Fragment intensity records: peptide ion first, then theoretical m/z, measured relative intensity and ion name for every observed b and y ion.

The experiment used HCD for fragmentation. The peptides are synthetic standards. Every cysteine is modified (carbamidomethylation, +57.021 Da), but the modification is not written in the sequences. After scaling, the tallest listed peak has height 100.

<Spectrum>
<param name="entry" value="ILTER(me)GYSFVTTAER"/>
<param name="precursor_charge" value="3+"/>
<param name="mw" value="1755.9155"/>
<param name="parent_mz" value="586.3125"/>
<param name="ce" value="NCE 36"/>
<peak_list>
  <ion mz="175.1190" intensity="28" ann="y1"/>
  <ion mz="227.1754" intensity="12" ann="b2"/>
  <ion mz="375.1987" intensity="17" ann="y3"/>
  <ion mz="476.2463" intensity="29" ann="y4"/>
  <ion mz="577.2940" intensity="82" ann="y5"/>
  <ion mz="650.8359" intensity="5" ann="y11(2+)"/>
  <ion mz="676.3624" intensity="30" ann="y6"/>
  <ion mz="715.3572" intensity="9" ann="y12(2+)"/>
  <ion mz="765.8810" intensity="100" ann="y13(2+)"/>
  <ion mz="822.4230" intensity="48" ann="y14(2+)"/>
  <ion mz="823.4308" intensity="13" ann="y7"/>
  <ion mz="847.4672" intensity="3" ann="b7"/>
  <ion mz="910.4629" intensity="12" ann="y8"/>
  <ion mz="934.4993" intensity="14" ann="b8"/>
  <ion mz="1081.5676" intensity="20" ann="b9"/>
  <ion mz="1130.5476" intensity="10" ann="y10"/>
</peak_list>
</Spectrum>

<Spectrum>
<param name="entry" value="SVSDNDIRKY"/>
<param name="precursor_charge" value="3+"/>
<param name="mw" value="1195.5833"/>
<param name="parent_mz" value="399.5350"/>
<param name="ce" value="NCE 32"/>
<peak_list>
  <ion mz="182.0812" intensity="25" ann="y1"/>
  <ion mz="187.1077" intensity="26" ann="b2"/>
  <ion mz="233.6423" intensity="1" ann="y3(2+)"/>
  <ion mz="290.1843" intensity="12" ann="y4(2+)"/>
  <ion mz="310.1761" intensity="14" ann="y2"/>
  <ion mz="347.6978" intensity="7" ann="y5(2+)"/>
  <ion mz="404.7192" intensity="33" ann="y6(2+)"/>
  <ion mz="462.2327" intensity="21" ann="y7(2+)"/>
  <ion mz="466.2773" intensity="34" ann="y3"/>
  <ion mz="505.7487" intensity="44" ann="y8(2+)"/>
  <ion mz="555.2829" intensity="2" ann="y9(2+)"/>
  <ion mz="579.3613" intensity="100" ann="y4"/>
  <ion mz="694.3882" intensity="49" ann="y5"/>
  <ion mz="808.4312" intensity="52" ann="y6"/>
  <ion mz="923.4581" intensity="16" ann="y7"/>
  <ion mz="1010.4902" intensity="7" ann="y8"/>
</peak_list>
</Spectrum>

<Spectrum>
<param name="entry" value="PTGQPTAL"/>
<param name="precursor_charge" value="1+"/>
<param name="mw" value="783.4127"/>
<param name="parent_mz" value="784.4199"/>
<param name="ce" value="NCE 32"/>
<peak_list>
  <ion mz="199.1077" intensity="37" ann="b2"/>
  <ion mz="203.1390" intensity="5" ann="y2"/>
  <ion mz="256.1292" intensity="11" ann="b3"/>
  <ion mz="304.1867" intensity="5" ann="y3"/>
  <ion mz="384.1878" intensity="100" ann="b4"/>
  <ion mz="401.2395" intensity="89" ann="y4"/>
  <ion mz="481.2405" intensity="7" ann="b5"/>
  <ion mz="529.2980" intensity="2" ann="y5"/>
  <ion mz="582.2882" intensity="6" ann="b6"/>
  <ion mz="653.3253" intensity="16" ann="b7"/>
</peak_list>
</Spectrum>

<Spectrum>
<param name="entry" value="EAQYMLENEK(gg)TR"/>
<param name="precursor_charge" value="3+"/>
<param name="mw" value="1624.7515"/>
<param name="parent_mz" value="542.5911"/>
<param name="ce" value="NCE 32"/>
<peak_list>
  <ion mz="175.1190" intensity="13" ann="y1"/>
  <ion mz="201.0870" intensity="5" ann="b2"/>
  <ion mz="276.1666" intensity="33" ann="y2"/>
  <ion mz="324.1772" intensity="2" ann="y4(2+)"/>
  <ion mz="329.1456" intensity="11" ann="b3"/>
  <ion mz="381.1987" intensity="8" ann="y5(2+)"/>
  <ion mz="445.7199" intensity="5" ann="y6(2+)"/>
  <ion mz="492.2089" intensity="6" ann="b4"/>
  <ion mz="502.2620" intensity="22" ann="y7(2+)"/>
  <ion mz="518.3045" intensity="42" ann="y3"/>
  <ion mz="567.7822" intensity="9" ann="y8(2+)"/>
  <ion mz="623.2494" intensity="4" ann="b5"/>
  <ion mz="647.3471" intensity="35" ann="y4"/>
  <ion mz="649.3139" intensity="8" ann="y9(2+)"/>
  <ion mz="736.3334" intensity="2" ann="b6"/>
  <ion mz="761.3900" intensity="100" ann="y5"/>
  <ion mz="890.4326" intensity="80" ann="y6"/>
  <ion mz="1003.5167" intensity="56" ann="y7"/>
  <ion mz="1134.5571" intensity="13" ann="y8"/>
</peak_list>
</Spectrum>

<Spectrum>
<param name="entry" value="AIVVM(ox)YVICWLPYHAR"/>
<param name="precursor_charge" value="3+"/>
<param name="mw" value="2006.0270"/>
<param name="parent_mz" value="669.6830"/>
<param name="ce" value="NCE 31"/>
<peak_list>
  <ion mz="175.1190" intensity="4" ann="y1"/>
  <ion mz="185.1284" intensity="37" ann="b2"/>
  <ion mz="246.1561" intensity="5" ann="y2"/>
  <ion mz="284.1969" intensity="18" ann="b3"/>
  <ion mz="322.1692" intensity="12" ann="y5(2+)"/>
  <ion mz="378.7112" intensity="1" ann="y6(2+)"/>
  <ion mz="383.2150" intensity="7" ann="y3"/>
  <ion mz="383.2653" intensity="3" ann="b4"/>
  <ion mz="546.2783" intensity="6" ann="y4"/>
  <ion mz="551.7662" intensity="6" ann="y8(2+)"/>
  <ion mz="608.3082" intensity="11" ann="y9(2+)"/>
  <ion mz="643.3311" intensity="100" ann="y5"/>
  <ion mz="693.3640" intensity="2" ann="b6"/>
  <ion mz="739.3741" intensity="9" ann="y11(2+)"/>
  <ion mz="756.4152" intensity="18" ann="y6"/>
  <ion mz="792.4324" intensity="5" ann="b7"/>
  <ion mz="812.8918" intensity="10" ann="y12(2+)"/>
  <ion mz="905.5165" intensity="2" ann="b8"/>
  <ion mz="911.9602" intensity="5" ann="y14(2+)"/>
  <ion mz="942.4944" intensity="17" ann="y7"/>
  <ion mz="1102.5251" intensity="24" ann="y8"/>
  <ion mz="1215.6091" intensity="22" ann="y9"/>
  <ion mz="1314.6776" intensity="4" ann="y10"/>
  <ion mz="1477.7408" intensity="4" ann="y11"/>
</peak_list>
</Spectrum>

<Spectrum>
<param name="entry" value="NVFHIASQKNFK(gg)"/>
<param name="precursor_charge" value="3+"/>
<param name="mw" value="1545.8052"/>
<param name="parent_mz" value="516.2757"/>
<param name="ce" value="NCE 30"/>
<peak_list>
  <ion mz="214.1186" intensity="82" ann="b2"/>
  <ion mz="261.1557" intensity="49" ann="y1"/>
  <ion mz="306.1686" intensity="3" ann="b5(2+)"/>
  <ion mz="341.6872" intensity="4" ann="b6(2+)"/>
  <ion mz="361.1870" intensity="13" ann="b3"/>
  <ion mz="385.2032" intensity="3" ann="b7(2+)"/>
  <ion mz="408.2242" intensity="33" ann="y2"/>
  <ion mz="433.2299" intensity="3" ann="y6(2+)"/>
  <ion mz="468.7485" intensity="6" ann="y7(2+)"/>
  <ion mz="498.2459" intensity="46" ann="b4"/>
  <ion mz="513.2800" intensity="3" ann="b9(2+)"/>
  <ion mz="522.2671" intensity="17" ann="y3"/>
  <ion mz="525.2905" intensity="5" ann="y8(2+)"/>
  <ion mz="570.3015" intensity="22" ann="b10(2+)"/>
  <ion mz="593.8200" intensity="35" ann="y9(2+)"/>
  <ion mz="611.3300" intensity="47" ann="b5"/>
  <ion mz="643.8356" intensity="69" ann="b11(2+)"/>
  <ion mz="650.3621" intensity="29" ann="y4"/>
  <ion mz="667.3542" intensity="72" ann="y10(2+)"/>
  <ion mz="682.3671" intensity="20" ann="b6"/>
  <ion mz="716.8884" intensity="100" ann="y11(2+)"/>
  <ion mz="769.3992" intensity="9" ann="b7"/>
  <ion mz="778.4206" intensity="6" ann="y5"/>
  <ion mz="865.4526" intensity="26" ann="y6"/>
  <ion mz="897.4577" intensity="9" ann="b8"/>
  <ion mz="936.4897" intensity="45" ann="y7"/>
  <ion mz="1025.5527" intensity="5" ann="b9"/>
  <ion mz="1049.5739" intensity="29" ann="y8"/>
</peak_list>
</Spectrum>

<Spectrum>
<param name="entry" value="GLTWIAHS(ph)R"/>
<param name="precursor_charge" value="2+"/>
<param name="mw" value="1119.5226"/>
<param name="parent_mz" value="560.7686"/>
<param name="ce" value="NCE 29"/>
<peak_list>
  <ion mz="171.1128" intensity="78" ann="b2"/>
  <ion mz="175.1190" intensity="31" ann="y1"/>
  <ion mz="272.1605" intensity="100" ann="b3"/>
  <ion mz="342.1173" intensity="11" ann="y2"/>
  <ion mz="425.1920" intensity="32" ann="y6(2+)"/>
  <ion mz="458.2398" intensity="35" ann="b4"/>
  <ion mz="475.7158" intensity="57" ann="y7(2+)"/>
  <ion mz="479.1762" intensity="16" ann="y3"/>
  <ion mz="532.2579" intensity="20" ann="y8(2+)"/>
  <ion mz="550.2133" intensity="92" ann="y4"/>
  <ion mz="571.3239" intensity="14" ann="b5"/>
  <ion mz="663.2974" intensity="95" ann="y5"/>
  <ion mz="849.3767" intensity="51" ann="y6"/>
  <ion mz="950.4244" intensity="25" ann="y7"/>
</peak_list>
</Spectrum>